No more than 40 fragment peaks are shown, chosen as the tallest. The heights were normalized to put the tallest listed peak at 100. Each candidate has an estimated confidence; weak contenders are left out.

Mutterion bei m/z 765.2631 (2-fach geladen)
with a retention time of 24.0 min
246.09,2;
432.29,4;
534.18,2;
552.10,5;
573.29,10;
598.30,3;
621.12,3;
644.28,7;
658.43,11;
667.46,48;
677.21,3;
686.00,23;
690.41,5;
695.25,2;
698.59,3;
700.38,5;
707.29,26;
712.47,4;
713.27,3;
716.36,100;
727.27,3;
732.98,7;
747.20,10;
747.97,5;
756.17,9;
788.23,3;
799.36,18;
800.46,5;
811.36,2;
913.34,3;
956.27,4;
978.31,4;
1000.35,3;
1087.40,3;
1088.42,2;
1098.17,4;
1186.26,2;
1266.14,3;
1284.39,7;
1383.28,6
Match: [Gln->pyro-Glu]-QSHSES[Phospho]S[Phospho]PDGEVK
Certainty: 0.55
Also possible: [Gln->pyro-Glu]-QS[Phospho]HSESS[Phospho]PDGEVK (prob. 0.30); [Gln->pyro-Glu]-QSHS[Phospho]ESS[Phospho]PDGEVK (prob. 0.15)
Annotated peaks for the first candidate:
246.09,y2
432.29,y4
534.18,b5-H2O
552.10,b5
621.12,b6-H3PO4
644.28,y6
716.36,precursor-H3PO4^2+
756.17,precursor-H2O^2+
788.23,b7-H3PO4
811.36,y7
978.31,y8
1000.35,b9-H3PO4
1098.17,b9
1186.26,b11-H3PO4
1284.39,b11
1383.28,b12

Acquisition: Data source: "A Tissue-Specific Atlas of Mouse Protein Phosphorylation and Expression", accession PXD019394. organism=Mus musculus. The sample: run type: fraction series; material: testis; extract: phosphopeptides, SCX-IMAC enrichment; fraction: 7. For digestion, trypsin was used. Fragmentation: CID; instrument: LTQ Orbitrap. Fragment m/z values are accurate only to about 0.5.